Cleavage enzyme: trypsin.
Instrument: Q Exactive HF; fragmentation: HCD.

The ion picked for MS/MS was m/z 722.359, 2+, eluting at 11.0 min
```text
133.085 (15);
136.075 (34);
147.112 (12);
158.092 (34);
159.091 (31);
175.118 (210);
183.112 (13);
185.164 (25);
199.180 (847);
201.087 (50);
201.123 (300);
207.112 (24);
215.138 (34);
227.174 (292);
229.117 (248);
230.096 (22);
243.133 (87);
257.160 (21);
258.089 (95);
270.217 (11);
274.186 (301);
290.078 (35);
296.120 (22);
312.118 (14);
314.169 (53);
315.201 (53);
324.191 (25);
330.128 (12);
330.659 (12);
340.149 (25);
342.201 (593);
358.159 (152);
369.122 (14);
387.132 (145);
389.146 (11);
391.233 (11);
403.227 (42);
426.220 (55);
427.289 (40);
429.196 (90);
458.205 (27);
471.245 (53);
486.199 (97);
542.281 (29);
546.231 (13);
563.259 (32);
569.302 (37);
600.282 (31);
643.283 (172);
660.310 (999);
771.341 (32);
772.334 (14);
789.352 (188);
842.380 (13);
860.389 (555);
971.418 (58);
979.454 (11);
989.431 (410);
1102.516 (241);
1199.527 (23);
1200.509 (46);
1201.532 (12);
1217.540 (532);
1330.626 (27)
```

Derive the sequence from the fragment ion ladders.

Precursor: m/z 722.359; charge: 2+; neutral mass: 1442.703 Da.

Start at 19.018 (water plus a proton) and follow the y series from the C-terminus:
y1 175.118: +156.100 = R
y2 274.186: +99.068 = V
y3 403.227: +129.041 = E
y4 563.259: +160.032 = C(+57.02)
y5 660.310: +97.051 = P
y6 789.352: +129.042 = E
y7 860.389: +71.037 = A
y8 989.431: +129.042 = E
y9 1102.516: +113.085 = L/I
y10 1217.540: +115.024 = D
y11 1330.626: +113.086 = L/I
Beyond the last y ion, up to the whole peptide (MH+): 113.08 = L/I

b series, read from the N-terminus, beginning at a proton (1.007):
b2 227.174: +226.167 = a mass that would fit L/I + L/I
b3 342.201: +115.027 = D

Spectrum assigned to LIDLEAEPC(+57.02)EVR (calc. 1442.708 Da). The ladders do not distinguish L from I.

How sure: confident, 99%
Ion assignments:
y1-NH3	158.09
y1	175.12
a2	199.18
EA internal	201.09
ID-CO internal	201.12
LE-CO internal	215.14
b2	227.17
ID internal	229.12
PC(+57.02)-CO internal	230.10
LE internal	243.13
y2-NH3	257.16
PC(+57.02) internal	258.09
y2	274.19
C(+57.02)E internal	290.08
EAE-H2O internal	312.12
LEA internal	314.17
b3-H2O	324.19
EAE internal	330.13
DLE-H2O internal	340.15
b3	342.20
DLE internal	358.16
EPC(+57.02)-H2O internal	369.12
EPC(+57.02) internal	387.13
C(+57.02)EV internal	389.15
y3	403.23
DLEA internal	429.20
IDLE internal	471.25
PC(+57.02)EV internal	486.20
y4-NH3	546.23
y4	563.26
y5-NH3	643.28
y5	660.31
y6-H2O	771.34
y6	789.35
y7-H2O	842.38
y7	860.39
y8-H2O	971.42
y8	989.43
y9	1102.52
y10-H2O	1199.53
y10-NH3	1200.51
y10	1217.54
y11	1330.63